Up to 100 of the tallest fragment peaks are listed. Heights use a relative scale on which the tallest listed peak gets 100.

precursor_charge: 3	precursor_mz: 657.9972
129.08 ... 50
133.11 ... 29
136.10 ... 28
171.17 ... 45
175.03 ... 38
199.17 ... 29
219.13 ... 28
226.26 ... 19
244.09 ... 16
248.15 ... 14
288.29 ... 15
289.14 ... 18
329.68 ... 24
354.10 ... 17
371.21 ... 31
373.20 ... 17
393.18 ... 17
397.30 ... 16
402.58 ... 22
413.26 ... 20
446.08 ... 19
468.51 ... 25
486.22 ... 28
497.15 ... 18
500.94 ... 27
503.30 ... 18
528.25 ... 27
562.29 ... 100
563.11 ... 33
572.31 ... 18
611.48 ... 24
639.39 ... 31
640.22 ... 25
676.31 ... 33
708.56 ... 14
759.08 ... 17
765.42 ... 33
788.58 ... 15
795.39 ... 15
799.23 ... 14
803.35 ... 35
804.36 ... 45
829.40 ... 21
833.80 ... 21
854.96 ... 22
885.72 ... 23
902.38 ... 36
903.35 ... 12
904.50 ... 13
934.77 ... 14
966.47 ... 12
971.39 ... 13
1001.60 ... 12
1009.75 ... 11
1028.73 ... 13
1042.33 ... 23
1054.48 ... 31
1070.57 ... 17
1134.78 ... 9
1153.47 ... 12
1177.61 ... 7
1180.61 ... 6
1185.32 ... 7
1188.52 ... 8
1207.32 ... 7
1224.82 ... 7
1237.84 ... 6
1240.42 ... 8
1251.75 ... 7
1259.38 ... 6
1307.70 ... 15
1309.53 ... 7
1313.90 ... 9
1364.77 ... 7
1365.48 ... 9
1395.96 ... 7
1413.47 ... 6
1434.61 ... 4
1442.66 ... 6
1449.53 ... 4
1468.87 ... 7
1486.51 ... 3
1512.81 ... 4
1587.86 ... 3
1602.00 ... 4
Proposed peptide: GLAEDIENEVVQISWNR (near certain, 99%)
PTMs: none; Formula: C85H134N24O30; Theoretical neutral mass: 1970.9698 Da; Backbone bonds with an ion: 8 of 16; Observed mass: 1970.970 Da
Peak labels: 562.29 y(4); 171.17 b(2); 175.03 y(1); 902.38 y(7); 803.35 y(6); 563.11 y(4) 13C; 371.21 b(4); 486.22 b(5) or b(9) 2+; 289.14 y(2); 1070.57 b(10); 971.39 b(9); 903.35 y(7) 13C; 1001.60 y(8); 1468.87 y(12)-H2O; 1602.00 y(13)

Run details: Sample organism: Xenopus laevis. Experimental condition: material: egg extract; extract: biotinylated H3.3 N-terminal tail peptide pull-down, streptavidin beads. The proteins were cleaved with trypsin. The instrument in this experiment was Orbitrap Fusion; ions were fragmented by HCD. The fragment scans are low resolution (about ±0.5 m/z).